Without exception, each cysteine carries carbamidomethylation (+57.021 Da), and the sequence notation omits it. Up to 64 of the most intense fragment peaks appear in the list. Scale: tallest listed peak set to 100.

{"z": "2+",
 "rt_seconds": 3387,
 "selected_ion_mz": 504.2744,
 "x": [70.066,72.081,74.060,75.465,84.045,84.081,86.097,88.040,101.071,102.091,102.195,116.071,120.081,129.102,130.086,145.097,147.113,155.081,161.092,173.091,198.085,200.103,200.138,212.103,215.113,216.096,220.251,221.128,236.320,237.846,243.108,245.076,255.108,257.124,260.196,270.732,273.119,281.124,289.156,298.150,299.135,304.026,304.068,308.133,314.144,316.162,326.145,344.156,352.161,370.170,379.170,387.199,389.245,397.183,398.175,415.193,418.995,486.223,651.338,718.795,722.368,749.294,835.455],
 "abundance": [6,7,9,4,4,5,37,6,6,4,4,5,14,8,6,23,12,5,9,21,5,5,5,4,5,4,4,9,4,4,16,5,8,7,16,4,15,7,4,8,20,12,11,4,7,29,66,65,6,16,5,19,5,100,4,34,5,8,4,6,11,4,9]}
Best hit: TALADFELK
Confidence in the match: confident
Also possible: none
PTMs: none | Precursor error: +0.7 ppm | Intensity explained: 25% | Protein: AMP-binding enzyme domain-containing protein (TGME49_310150, A0A125YU48) | Location: 759-767 | Protein's organism: Toxoplasma gondii | Precursor neutral mass: 1006.534 Da
Peak assignments: 74.060 is a1, 84.045 is immonium E-18, 84.081 is immonium K-17, 86.097 is immonium L/I, 88.040 is immonium D, 120.081 is immonium F, 129.102 is y1-18, 130.086 is y1-17, 145.097 is a2, 147.113 is y1, 155.081 is b2-18, 173.091 is b2, 260.196 is y2, 389.245 is y3, 651.338 is y5, 722.368 is y6, 835.455 is y7

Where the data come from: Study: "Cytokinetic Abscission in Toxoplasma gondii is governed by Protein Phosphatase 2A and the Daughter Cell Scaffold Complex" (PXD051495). The origin of the sample is Toxoplasma gondii. Digestion enzyme: trypsin. The instrument was Q Exactive HF.